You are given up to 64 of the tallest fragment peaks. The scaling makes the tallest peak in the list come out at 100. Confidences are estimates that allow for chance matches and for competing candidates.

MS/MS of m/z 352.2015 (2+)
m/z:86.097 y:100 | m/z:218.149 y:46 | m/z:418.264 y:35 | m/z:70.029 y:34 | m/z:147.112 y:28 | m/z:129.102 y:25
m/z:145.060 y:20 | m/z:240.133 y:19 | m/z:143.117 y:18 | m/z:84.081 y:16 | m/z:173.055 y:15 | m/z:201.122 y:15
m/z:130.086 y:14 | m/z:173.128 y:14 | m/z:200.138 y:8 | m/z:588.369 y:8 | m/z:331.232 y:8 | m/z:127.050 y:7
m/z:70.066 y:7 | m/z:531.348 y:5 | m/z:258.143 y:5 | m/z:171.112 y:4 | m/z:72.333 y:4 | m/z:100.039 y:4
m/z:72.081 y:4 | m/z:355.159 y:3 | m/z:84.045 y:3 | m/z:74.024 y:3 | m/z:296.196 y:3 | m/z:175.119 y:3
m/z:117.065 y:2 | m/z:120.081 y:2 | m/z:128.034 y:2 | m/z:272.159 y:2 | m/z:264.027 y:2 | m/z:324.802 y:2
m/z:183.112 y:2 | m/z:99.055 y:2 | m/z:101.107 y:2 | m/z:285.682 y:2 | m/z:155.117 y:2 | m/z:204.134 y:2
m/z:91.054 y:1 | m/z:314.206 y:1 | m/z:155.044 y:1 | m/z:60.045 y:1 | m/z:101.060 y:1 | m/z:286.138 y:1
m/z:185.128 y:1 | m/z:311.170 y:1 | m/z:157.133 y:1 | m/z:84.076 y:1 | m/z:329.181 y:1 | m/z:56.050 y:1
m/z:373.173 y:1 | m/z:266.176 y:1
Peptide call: N[+0.9840]GLSIAK
Confidence in the match: 0.99
Other contenders: none
PTMs: deamidation on N1; Calculated mass: 702.3912 Da; Share of listed intensity explained: 75%; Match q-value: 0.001; Protein match: Uncharacterized protein (NITMOv2_1173, A0A0K2G9R6); Protein positions: 226-232; Taxon: Nitrospira moscoviensis; Observed mass: 702.388 Da; Order taken from the database: none
What each peak is:
imm(S) 60.045
imm(K-17) 84.081
imm(L/I) 86.097
imm(K) 101.107
y1-18 129.102
y1-17 130.086
internal-GL-28 143.117
a2 145.060
y1 147.112
b2-18 155.044
internal-IA-28 157.133
internal-GL 171.112
b2 173.055
internal-IA 185.128
y2-18 200.138
y2-17 201.122
y2 218.149
a3 258.143
y5^2 266.176
internal-SIA 272.159
y6-18^2 285.682
b3 286.138
y3-17 314.206
y3 331.232
b4-18 355.159
b4 373.173
y4 418.264
y5 531.348
y6 588.369

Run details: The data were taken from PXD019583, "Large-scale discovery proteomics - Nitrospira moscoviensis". In terms of species, the sample is from Nitrospira moscoviensis. Recorded for this sample: run type: fraction series; strain: M-1; genome: NZ_CP011801.1; material: cells; medium: NOB mineral salts medium with nitrite; setting: membrane bioreactor, steady state; extract: soluble protein fraction, high pH reversed-phase fractionated; fraction: high pH fraction 2. The enzyme used for digestion was trypsin. Spectrometer: Q Exactive.